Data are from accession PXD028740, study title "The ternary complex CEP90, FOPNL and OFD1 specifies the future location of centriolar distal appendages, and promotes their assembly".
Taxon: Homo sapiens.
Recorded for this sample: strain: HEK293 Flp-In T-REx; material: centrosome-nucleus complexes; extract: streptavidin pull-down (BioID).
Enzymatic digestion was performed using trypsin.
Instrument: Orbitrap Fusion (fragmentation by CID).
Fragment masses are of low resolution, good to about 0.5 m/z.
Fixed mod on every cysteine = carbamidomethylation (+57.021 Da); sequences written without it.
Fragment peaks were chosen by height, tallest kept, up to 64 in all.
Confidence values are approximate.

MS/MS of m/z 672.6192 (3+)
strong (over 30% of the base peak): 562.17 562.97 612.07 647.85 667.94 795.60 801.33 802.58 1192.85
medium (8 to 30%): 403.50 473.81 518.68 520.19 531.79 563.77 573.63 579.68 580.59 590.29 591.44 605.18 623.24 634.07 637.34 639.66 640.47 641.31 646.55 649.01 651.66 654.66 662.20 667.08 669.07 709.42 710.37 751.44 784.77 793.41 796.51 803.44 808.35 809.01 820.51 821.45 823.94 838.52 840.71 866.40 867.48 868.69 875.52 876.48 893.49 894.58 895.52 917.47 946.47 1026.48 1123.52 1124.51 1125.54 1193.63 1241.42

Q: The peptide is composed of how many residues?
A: 17 residues.

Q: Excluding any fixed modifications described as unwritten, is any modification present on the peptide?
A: No, none to report.

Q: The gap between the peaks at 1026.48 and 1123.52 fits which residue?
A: Here the gap is 97.04, a match for proline (P) with its residue mass of 97.05.

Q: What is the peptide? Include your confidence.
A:
1. IIHSEEPSPCDCAETDR | 0.99

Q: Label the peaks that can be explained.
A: 520.19 is y4 | 562.17 is y9^2+ | 591.44 is y5 or y15-18^3+ | 709.42 is b6 | 710.37 is b6 M+1 | 751.44 is y6 | 866.40 is y7 | 867.48 is y7 M+1 | 893.49 is b8 | 1026.48 is y8 | 1123.52 is y9